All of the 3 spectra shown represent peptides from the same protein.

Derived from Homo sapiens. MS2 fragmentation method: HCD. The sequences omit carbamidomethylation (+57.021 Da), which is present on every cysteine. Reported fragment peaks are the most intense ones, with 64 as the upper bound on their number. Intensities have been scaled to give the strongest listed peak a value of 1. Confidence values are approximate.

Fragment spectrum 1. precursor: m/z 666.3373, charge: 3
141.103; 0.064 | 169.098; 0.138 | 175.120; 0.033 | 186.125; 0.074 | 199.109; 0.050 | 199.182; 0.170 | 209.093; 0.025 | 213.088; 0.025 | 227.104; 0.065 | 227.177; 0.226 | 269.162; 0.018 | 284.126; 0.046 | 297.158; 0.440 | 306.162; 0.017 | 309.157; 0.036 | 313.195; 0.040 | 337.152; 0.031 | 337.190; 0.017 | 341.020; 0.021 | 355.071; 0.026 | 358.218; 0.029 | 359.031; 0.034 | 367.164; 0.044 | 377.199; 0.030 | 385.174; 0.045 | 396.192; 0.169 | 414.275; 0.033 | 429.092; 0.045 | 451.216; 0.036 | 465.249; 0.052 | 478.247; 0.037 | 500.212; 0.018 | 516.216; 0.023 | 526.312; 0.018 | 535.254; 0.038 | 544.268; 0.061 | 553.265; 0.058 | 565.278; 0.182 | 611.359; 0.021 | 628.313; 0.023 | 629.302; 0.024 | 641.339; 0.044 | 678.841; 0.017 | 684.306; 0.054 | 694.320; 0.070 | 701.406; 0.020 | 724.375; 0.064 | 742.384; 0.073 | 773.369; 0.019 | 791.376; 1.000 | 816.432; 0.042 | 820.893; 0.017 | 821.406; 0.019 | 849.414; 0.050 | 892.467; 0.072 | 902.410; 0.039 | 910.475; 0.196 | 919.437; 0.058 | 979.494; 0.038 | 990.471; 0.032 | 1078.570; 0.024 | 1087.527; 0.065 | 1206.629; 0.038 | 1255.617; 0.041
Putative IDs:
#1 LIMPN[Deamidated]ATPAPAQPESTAMR (prob. 99%)
Annotated peaks: internal-PA-CO (141.103), internal-PA (169.098), y1 (175.120), internal-TP (199.109), a2 (199.182), internal-PE-H2O (209.093), internal-PN[Deamidated] (213.088), internal-PE (227.104), b2 (227.177), internal-PN[Deamidated]A (284.126), internal-PAQ (297.158), y2 (306.162), internal-PAPA (337.190), b3 (358.218), y3 (377.199), internal-PN[Deamidated]AT (385.174), y7++ (396.192), y8-H2O++ (451.216), internal-PAPAQ (465.249), y4 (478.247), y10++ (544.268), internal-PN[Deamidated]ATPA (553.265), y5 (565.278), y12++ (628.313), b6 (641.339), y13++ (678.841), y6 (694.320), b7-H2O (724.375), b7 (742.384), y7-H2O (773.369), y7 (791.376), b9-H2O (892.467), y8-NH3 (902.410), b9 (910.475), y8 (919.437), y9 (990.471), b11 (1078.570), y10 (1087.527), b12 (1206.629), y12 (1255.617)

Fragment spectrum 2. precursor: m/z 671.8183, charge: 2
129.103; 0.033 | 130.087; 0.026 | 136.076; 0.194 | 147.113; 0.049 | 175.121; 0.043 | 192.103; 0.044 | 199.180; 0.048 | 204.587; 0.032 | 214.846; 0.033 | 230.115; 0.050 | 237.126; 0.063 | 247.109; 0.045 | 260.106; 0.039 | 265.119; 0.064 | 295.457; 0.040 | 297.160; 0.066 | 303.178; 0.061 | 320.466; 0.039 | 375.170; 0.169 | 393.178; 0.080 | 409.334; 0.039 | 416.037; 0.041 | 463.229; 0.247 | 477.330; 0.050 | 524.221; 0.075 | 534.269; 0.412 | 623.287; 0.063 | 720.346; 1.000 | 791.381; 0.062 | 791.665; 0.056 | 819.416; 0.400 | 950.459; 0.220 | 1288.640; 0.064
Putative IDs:
#1 YTQMVWASSNR (prob. 99%)
Annotated peaks: imm Y (136.076), y1 (175.121), internal-TQ (230.115), a2 (237.126), b2-H2O (247.109), internal-QM (260.106), b2 (265.119), b3-H2O (375.170), b3 (393.178), y4 (463.229), b4 (524.221), y5 (534.269), b5 (623.287), y6 (720.346), y7 (819.416), y8 (950.459)

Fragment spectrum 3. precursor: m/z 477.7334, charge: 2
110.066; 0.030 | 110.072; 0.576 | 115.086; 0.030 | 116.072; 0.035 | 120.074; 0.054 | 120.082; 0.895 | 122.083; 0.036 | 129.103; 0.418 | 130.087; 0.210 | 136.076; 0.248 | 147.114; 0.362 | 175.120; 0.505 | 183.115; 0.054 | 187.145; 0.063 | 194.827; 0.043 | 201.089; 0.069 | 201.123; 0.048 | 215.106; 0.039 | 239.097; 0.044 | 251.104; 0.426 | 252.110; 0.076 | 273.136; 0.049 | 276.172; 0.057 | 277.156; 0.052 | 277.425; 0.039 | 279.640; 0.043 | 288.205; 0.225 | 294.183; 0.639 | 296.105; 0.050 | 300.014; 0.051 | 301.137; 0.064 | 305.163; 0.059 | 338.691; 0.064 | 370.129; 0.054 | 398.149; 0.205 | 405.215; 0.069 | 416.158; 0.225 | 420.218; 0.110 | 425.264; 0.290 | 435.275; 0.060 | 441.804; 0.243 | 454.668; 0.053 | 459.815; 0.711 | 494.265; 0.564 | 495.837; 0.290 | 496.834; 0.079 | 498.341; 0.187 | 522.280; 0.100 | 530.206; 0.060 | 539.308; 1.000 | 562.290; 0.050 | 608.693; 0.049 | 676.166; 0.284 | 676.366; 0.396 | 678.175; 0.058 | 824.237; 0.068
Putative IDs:
#1 DYHNHIR (prob. 99%)
Annotated peaks: imm H (110.072), imm Y (136.076), y1 (175.120), a2 (251.104), internal-HN (252.110), y2 (288.205), y5++ (338.691), b3-H2O (398.149), b3 (416.158), y6++ (420.218), y3 (425.264), y4-NH3 (522.280), b4 (530.206), y4 (539.308), y5 (676.366)

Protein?
Peptidase inhibitor R3HDML (R3HDML, Q9H3Y0).

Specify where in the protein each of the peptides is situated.
LIMPNATPAPAQPESTAMR (24-42), DYHNHIR (68-74), YTQMVWASSNR (169-179).

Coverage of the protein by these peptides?
The protein has 253 residues and they cover 37 of them (15%).